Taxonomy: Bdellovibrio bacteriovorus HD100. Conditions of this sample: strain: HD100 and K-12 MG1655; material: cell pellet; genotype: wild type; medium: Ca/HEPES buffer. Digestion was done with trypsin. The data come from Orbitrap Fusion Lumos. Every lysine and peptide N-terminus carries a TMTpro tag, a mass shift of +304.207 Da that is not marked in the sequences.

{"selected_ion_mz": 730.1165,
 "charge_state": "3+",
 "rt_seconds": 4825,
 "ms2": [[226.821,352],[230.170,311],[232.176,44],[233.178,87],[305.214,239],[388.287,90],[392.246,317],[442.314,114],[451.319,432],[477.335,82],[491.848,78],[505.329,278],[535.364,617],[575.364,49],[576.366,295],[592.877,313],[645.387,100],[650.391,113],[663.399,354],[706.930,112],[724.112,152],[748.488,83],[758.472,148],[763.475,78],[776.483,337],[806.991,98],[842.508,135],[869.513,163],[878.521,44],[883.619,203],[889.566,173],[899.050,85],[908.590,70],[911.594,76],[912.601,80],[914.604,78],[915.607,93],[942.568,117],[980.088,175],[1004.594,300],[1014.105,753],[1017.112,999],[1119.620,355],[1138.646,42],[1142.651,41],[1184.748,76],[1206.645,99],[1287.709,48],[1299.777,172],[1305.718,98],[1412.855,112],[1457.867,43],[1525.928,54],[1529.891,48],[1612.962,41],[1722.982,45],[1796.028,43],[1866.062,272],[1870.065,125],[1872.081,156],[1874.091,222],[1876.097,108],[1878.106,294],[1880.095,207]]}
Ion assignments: {"y1": 451.319, "y2": 883.619, "y2++": 442.314, "y3++": 491.848, "y4++": 535.364, "y5": 1184.748, "y5++": 592.877, "y6": 1299.777, "y6++": 650.391, "y7": 1412.855, "y7++": 706.930, "y8": 1525.928, "y8++": 763.475, "y9": 1612.962, "y9++": 806.991, "y10++": 842.508, "y11++": 899.050, "b1": 392.246, "b2": 505.329, "b3": 576.366, "b4": 663.399, "b5": 776.483, "b6": 889.566, "b7": 1004.594, "b8": 1119.620, "b9": 1206.645, "b10": 1305.718, "b11++": 869.513, "b4-H2O": 645.387, "b5-H2O": 758.472, "b10-H2O": 1287.709, "a2": 477.335, "a5": 748.488, "prec-H2O+++": 724.112, "tag ion": 305.214}
Peptide: SIASLIDDSVKK, probability 99%
Precursor error: -0.9 ppm
Share of listed intensity explained: 56%
Cleavages seen: 11 of 11
Residues the ladder does not order: none